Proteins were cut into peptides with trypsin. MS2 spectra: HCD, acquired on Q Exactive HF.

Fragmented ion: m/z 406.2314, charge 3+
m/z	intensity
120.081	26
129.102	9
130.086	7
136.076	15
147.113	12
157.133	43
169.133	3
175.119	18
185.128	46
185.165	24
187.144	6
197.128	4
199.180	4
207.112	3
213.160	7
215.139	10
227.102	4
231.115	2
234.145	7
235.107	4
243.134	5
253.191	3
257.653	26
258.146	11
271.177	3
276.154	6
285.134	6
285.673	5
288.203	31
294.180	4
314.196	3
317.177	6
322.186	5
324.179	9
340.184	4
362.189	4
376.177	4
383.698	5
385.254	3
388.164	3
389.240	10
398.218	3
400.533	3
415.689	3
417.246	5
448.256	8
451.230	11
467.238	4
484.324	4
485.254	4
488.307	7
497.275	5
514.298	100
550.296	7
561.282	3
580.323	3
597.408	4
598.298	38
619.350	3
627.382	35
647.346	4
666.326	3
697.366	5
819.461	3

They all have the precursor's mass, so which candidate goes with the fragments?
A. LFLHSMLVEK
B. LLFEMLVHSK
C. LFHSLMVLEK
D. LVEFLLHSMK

Candidate C: LFHSLMVLEK. Tally of matched b and y ions: 4 for A, 2 for B, 9 for C and 2 for D.

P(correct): 99%
Marked peaks:
120.081 → immonium F
147.113 → y1
258.146 → y2-H2O
389.240 → y3
129.102 → y1-H2O
130.086 → y1-NH3
488.307 → y4
276.154 → y2
243.134 → b4 2+
467.238 → b4-H2O
485.254 → b4
580.323 → b5-H2O
819.461 → y7
398.218 → b3
619.350 → y5